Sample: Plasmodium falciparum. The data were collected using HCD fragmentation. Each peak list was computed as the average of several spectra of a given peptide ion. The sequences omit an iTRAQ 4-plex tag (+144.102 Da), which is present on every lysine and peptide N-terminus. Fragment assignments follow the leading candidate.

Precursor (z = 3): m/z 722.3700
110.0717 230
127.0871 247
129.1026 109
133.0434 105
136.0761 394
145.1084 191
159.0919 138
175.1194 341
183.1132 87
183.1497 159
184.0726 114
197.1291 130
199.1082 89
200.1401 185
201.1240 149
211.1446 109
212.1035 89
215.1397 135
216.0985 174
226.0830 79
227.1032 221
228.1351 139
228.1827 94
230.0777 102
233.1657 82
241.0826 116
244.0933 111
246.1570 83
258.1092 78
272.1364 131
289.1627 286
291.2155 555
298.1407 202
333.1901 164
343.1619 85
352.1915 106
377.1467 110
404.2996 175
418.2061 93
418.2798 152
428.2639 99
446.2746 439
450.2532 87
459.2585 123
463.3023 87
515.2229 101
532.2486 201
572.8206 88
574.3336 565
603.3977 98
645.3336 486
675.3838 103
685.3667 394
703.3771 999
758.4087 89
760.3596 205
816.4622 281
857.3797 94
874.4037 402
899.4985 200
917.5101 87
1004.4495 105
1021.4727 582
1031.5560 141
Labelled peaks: 145.1084 = cleaved tag | 175.1194 = y1 | 183.1132 = internal SI-H2O | 197.1291 = internal LT-H2O | 200.1401 = internal NI-CO | 201.1240 = internal SI | 215.1397 = internal LT | 216.0985 = internal TN | 226.0830 = internal NE-H2O | 228.1351 = internal NI | 230.0777 = internal ND | 244.0933 = internal NE | 246.1570 = b1 | 258.1092 = internal QE | 272.1364 = y2-NH3 | 289.1627 = y2 | 333.1901 = b2 | 343.1619 = internal NDL | 377.1467 = internal FND | 418.2061 = y3 | 418.2798 = a3 | 428.2639 = b3-H2O | 446.2746 = b3 | 515.2229 = y4-NH3 | 532.2486 = y4 | 574.3336 = b4 | 645.3336 = y5 | 675.3838 = a5 | 685.3667 = b5-H2O | 703.3771 = b5 | 760.3596 = y6 | 816.4622 = b6 | 857.3797 = y7-NH3 | 874.4037 = y7 | 899.4985 = b7-H2O | 917.5101 = b7 | 1004.4495 = y8-NH3 | 1021.4727 = y8 | 1031.5560 = b8
ID: TSIQELTNIFNDLNENR [99%]
Formula: C89[13C]3H149N26[15N]O33; Bonds covered: 16 of 16; Stretches of unproven order: none